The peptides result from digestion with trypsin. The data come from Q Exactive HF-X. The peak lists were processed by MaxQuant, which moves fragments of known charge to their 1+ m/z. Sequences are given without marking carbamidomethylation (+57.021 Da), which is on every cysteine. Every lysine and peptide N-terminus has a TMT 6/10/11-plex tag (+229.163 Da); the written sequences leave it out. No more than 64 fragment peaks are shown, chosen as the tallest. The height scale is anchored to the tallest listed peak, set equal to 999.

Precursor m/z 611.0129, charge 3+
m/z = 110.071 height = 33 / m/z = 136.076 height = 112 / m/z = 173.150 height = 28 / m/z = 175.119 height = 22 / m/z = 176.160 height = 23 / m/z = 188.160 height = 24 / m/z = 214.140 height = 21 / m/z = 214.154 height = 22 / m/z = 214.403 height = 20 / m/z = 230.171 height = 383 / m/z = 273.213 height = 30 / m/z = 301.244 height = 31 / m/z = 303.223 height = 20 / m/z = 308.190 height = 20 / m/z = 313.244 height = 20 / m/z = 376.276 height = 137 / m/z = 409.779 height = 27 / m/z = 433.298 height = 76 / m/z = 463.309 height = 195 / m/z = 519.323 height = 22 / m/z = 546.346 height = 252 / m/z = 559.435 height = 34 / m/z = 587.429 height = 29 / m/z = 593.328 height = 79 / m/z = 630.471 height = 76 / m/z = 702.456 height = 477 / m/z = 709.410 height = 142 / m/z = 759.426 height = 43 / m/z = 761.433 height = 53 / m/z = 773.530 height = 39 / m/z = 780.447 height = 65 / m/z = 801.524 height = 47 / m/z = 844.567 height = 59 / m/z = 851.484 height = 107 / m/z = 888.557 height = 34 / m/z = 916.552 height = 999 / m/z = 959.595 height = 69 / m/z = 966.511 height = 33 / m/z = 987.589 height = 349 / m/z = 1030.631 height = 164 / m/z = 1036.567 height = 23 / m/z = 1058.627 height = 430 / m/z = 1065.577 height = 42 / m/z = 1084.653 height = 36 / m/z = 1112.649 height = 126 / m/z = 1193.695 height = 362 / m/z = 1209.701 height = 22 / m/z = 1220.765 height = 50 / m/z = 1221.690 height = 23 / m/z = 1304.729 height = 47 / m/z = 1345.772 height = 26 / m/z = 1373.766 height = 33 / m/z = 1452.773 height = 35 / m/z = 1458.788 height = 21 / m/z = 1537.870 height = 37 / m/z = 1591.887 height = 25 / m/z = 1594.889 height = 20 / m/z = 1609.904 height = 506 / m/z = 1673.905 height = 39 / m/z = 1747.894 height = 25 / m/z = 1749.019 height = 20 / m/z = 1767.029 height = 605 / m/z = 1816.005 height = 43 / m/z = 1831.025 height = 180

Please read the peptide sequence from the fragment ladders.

Since the precursor at m/z 611.0129 has charge 3+, its neutral mass is 1830.017 Da.

b series | from N-terminus | start H+ (1.007):
b1 587.429: +586.422 = K(+229.16) with the terminal +229.16
b2 702.456: +115.027 = D
b3 801.524: +99.068 = V
b4 916.552: +115.028 = D
b5 987.589: +71.037 = A
b6 1058.627: +71.038 = A
b7 1221.690: +163.063 = Y
The gap from the last b ion to the whole peptide (MH+, less water) is 591.32, which corresponds to an unresolved gap

These steps get as far as KDVDAAY(591.32 Da), leaving the gaps open.

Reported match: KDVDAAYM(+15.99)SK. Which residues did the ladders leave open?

- M(+15.99)SK(+229.16): calculated 591.325, observed 591.32
The whole peptide comes to 1830.017 Da, against 1830.017 measured.

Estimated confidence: very strong, 99%
Fragment assignments: 136.076: immonium Y, 230.171: cleaved tag, 376.276: y1, 463.309: y2, 546.346: y3-CH4SO, 559.435: a1, 587.429: b1, 702.456: b2, 709.410: y4-CH4SO, 773.530: a3, 780.447: y5-CH4SO, 801.524: b3, 851.484: y6-CH4SO, 888.557: a4, 916.552: b4, 959.595: a5, 966.511: y7-CH4SO, 987.589: b5, 1030.631: a6, 1058.627: b6, 1065.577: y8-CH4SO, 1193.695: a7, 1221.690: b7, 1304.729: b8-CH4SO, 1831.025: parent